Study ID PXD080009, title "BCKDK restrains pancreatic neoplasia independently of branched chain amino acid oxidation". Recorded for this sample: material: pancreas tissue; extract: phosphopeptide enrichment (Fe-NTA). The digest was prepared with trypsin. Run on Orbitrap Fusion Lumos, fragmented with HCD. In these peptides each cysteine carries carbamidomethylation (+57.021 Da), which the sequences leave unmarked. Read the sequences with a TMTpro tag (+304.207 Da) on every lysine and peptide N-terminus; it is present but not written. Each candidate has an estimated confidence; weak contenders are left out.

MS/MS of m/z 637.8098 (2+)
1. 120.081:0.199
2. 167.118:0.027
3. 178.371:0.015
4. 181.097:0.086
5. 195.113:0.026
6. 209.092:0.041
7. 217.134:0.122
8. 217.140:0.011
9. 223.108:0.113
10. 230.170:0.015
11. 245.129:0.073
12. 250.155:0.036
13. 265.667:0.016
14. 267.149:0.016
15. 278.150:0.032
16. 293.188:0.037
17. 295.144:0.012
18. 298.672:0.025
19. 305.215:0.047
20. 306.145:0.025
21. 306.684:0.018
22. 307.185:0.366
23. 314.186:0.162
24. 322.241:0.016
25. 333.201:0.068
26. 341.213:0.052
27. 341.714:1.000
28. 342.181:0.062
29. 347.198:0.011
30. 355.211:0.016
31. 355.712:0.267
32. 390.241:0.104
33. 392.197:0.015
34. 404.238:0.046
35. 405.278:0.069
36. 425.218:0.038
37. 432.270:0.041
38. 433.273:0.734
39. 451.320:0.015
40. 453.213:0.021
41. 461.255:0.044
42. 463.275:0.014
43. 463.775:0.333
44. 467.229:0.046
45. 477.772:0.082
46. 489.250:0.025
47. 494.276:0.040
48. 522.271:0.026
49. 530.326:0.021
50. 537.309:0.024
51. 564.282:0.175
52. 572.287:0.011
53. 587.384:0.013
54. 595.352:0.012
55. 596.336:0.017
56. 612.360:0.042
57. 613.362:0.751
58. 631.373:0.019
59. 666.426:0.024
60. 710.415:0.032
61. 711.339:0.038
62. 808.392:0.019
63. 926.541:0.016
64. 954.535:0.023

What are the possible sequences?
QPT[+79.9663]PPFFG, 0.99

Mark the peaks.
b3-H3PO4 613.362
b1 433.273
immonium F 120.081
y5 564.282
y2 223.108
a1 405.278
int. PPF 342.181
cleaved tag 305.215
y4 467.229
b3 711.339
b4-H3PO4 710.415
int. PPFF 489.250
b6-H3PO4 954.535
b2 530.326
b4 808.392
int. PFF 392.197